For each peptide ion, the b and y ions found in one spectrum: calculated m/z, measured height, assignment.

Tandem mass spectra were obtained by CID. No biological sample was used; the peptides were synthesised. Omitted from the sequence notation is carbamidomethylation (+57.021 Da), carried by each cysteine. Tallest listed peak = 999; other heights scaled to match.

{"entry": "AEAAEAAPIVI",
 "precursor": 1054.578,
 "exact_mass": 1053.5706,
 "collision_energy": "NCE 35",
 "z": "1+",
 "MZ": [343.16, 441.31, 472.20, 512.34, 543.24, 583.38, 614.28, 711.33, 712.42, 783.46, 824.41, 923.48],
 "intensity": [20, 639, 30, 90, 90, 40, 599, 50, 30, 30, 440, 999],
 "assignment": ["b4", "y4", "b5", "y5", "b6", "y6", "b7", "b8", "y7", "y8", "b9", "b10"]}

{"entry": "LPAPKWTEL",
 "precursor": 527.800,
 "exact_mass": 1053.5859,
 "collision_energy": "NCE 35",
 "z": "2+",
 "MZ": [211.14, 261.14, 282.18, 362.19, 379.23, 387.21, 422.73, 462.25, 471.26, 507.33, 548.27, 676.37, 693.41, 773.42, 794.46, 844.46, 923.50, 941.51],
 "intensity": [110, 30, 120, 20, 100, 60, 100, 370, 999, 30, 20, 30, 30, 420, 120, 260, 160, 70],
 "assignment": ["b2", "y2", "b3", "y3", "b4", "y6 2+", "y7 2+", "b8 2+", "y8 2+", "b5", "y4", "y5", "b6", "y6", "b7", "y7", "b8", "y8"]}

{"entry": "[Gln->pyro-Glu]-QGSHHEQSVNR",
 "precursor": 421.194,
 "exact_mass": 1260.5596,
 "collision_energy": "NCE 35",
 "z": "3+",
 "MZ": [169.06, 175.12, 194.62, 238.13, 256.09, 265.61, 289.16, 330.13, 388.23, 393.15, 394.16, 435.21, 437.68, 475.26, 487.21, 503.74, 530.21, 547.26, 603.32, 659.25, 732.36, 787.31],
 "intensity": [30, 80, 20, 70, 20, 70, 310, 270, 410, 170, 879, 200, 160, 999, 150, 160, 569, 70, 120, 200, 30, 10],
 "assignment": ["b2", "y1", "y3 2+", "y4 2+", "b3", "b5 2+", "y2", "b6 2+", "y3", "b4", "b7 2+", "y7 2+", "b8 2+", "y4", "b9 2+", "y8 2+", "b5", "y9 2+", "y5", "b6", "y6", "b7"]}

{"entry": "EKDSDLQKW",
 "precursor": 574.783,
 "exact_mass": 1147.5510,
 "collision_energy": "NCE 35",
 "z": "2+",
 "MZ": [205.10, 258.14, 333.19, 373.17, 388.70, 446.21, 460.20, 461.25, 472.74, 510.26, 688.31, 689.36, 776.39, 816.37, 891.42, 944.47],
 "intensity": [599, 75, 999, 200, 25, 75, 150, 275, 350, 624, 100, 225, 500, 475, 949, 774],
 "assignment": ["y1", "b2", "y2", "b3", "y6 2+", "y7 2+", "b4", "y3", "b8 2+", "y8 2+", "b6", "y5", "y6", "b7", "y7", "b8"]}

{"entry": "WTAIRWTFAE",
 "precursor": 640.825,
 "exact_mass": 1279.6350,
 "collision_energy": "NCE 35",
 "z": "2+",
 "MZ": [219.10, 288.13, 314.68, 359.17, 366.17, 405.20, 407.72, 458.25, 461.74, 467.21, 472.26, 497.26, 531.78, 547.79, 567.30, 628.36, 653.29, 809.39, 814.44, 915.48, 922.48, 993.52, 1062.55, 1094.56, 1133.59],
 "intensity": [300, 200, 40, 80, 300, 20, 20, 30, 30, 110, 110, 50, 240, 50, 609, 260, 110, 490, 210, 749, 270, 999, 719, 110, 300],
 "assignment": ["y2", "b2", "b5 2+", "b3", "y3", "y6 2+", "b6 2+", "b7 2+", "y7 2+", "y4", "b4", "y8 2+", "b8 2+", "y9 2+", "b9 2+", "b5", "y5", "y6", "b6", "b7", "y7", "y8", "b8", "y9", "b9"]}

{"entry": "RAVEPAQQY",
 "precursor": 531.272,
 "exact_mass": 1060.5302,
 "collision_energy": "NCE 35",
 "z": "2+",
 "MZ": [182.08, 277.16, 310.14, 312.68, 327.21, 376.71, 438.20, 440.74, 456.26, 509.24, 553.31, 606.29, 624.35, 735.33, 752.40, 880.46],
 "intensity": [80, 40, 250, 90, 160, 290, 60, 999, 759, 20, 20, 529, 280, 110, 589, 220],
 "assignment": ["y1", "b5 2+", "y2", "b6 2+", "b3", "b7 2+", "y3", "b8 2+", "b4", "y4", "b5", "y5", "b6", "y6", "b7", "b8"]}

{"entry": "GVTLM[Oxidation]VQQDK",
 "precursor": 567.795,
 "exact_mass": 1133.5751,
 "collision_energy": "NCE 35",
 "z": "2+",
 "MZ": [258.14, 262.14, 371.23, 382.68, 390.20, 439.23, 489.75, 518.26, 539.28, 617.33, 745.39, 764.36, 873.45, 877.44, 978.49, 988.48],
 "intensity": [70, 110, 70, 30, 220, 130, 999, 430, 150, 529, 200, 440, 150, 180, 170, 100],
 "assignment": ["b3", "y2", "b4", "y6 2+", "y3", "y7 2+", "y8 2+", "y4", "y9 2+", "y5", "b7", "y6", "b8", "y7", "y8", "b9"]}

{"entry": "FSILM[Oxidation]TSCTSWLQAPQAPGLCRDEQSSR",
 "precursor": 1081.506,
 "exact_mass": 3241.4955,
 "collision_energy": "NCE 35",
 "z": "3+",
 "MZ": [348.19, 349.18, 461.28, 477.24, 519.23, 575.77, 606.28, 608.31, 652.80, 688.32, 709.36, 721.31, 752.35, 796.39, 800.88, 836.40, 877.41, 900.43, 956.97, 1037.44, 1050.01, 1057.47, 1093.52, 1144.05, 1144.50, 1150.53, 1207.55, 1224.06, 1261.60, 1267.58, 1304.60, 1318.10, 1319.12, 1330.58, 1375.64, 1383.64, 1391.62, 1443.66, 1448.16, 1503.70, 1504.70, 1534.70, 1548.22, 1571.72, 1600.75, 1642.76, 1867.87, 1938.91],
 "intensity": [10, 10, 30, 40, 30, 20, 50, 20, 420, 100, 10, 10, 40, 30, 999, 649, 30, 250, 340, 90, 330, 80, 120, 120, 200, 20, 30, 300, 30, 390, 40, 500, 340, 40, 30, 90, 390, 40, 220, 20, 40, 30, 30, 40, 10, 70, 20, 40],
 "assignment": ["b3", "y3", "b4", "y4", "y8 2+", "y9 2+", "y5", "b5", "y11 2+", "y12 2+", "b6", "y6", "y13 2+", "b7", "y14 2+", "y15 2+", "y7", "y16 2+", "y17 2+", "y8", "y18 2+", "b9", "y19 2+", "y20 2+", "b10", "y9", "y10", "y21 2+", "b22 2+", "y22 2+", "y11", "y23 2+", "b23 2+", "b11", "y12", "b24 2+", "y24 2+", "b12", "y25 2+", "y13", "y26 2+", "b27 2+", "y27 2+", "b13", "y14", "b14", "b16", "b17"]}

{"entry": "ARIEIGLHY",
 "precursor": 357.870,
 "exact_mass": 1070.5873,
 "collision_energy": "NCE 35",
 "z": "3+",
 "MZ": [182.08, 228.15, 235.64, 245.13, 292.18, 301.67, 319.14, 320.69, 341.23, 377.23, 422.73, 432.22, 445.76, 470.27, 489.25, 583.36, 602.33],
 "intensity": [20, 50, 170, 300, 360, 230, 30, 140, 50, 10, 40, 130, 40, 619, 999, 110, 130],
 "assignment": ["y1", "b2", "b4 2+", "y4 2+", "b5 2+", "y5 2+", "y2", "b6 2+", "b3", "b7 2+", "y7 2+", "y3", "b8 2+", "b4", "y4", "b5", "y5"]}

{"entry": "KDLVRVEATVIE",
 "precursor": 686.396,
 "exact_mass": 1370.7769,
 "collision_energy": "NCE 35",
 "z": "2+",
 "MZ": [244.13, 261.14, 357.21, 456.28, 506.79, 532.30, 556.33, 612.38, 612.87, 622.35, 711.45, 840.49, 911.53, 916.51, 1012.58, 1015.58, 1111.65, 1128.66, 1224.73, 1243.69],
 "intensity": [20, 90, 10, 30, 80, 20, 500, 70, 999, 20, 30, 90, 70, 20, 60, 20, 270, 50, 30, 60],
 "assignment": ["b2", "y2", "b3", "b4", "b9 2+", "y5", "b10 2+", "b5", "b11 2+", "y11 2+", "b6", "b7", "b8", "y8", "b9", "y9", "b10", "y10", "b11", "y11"]}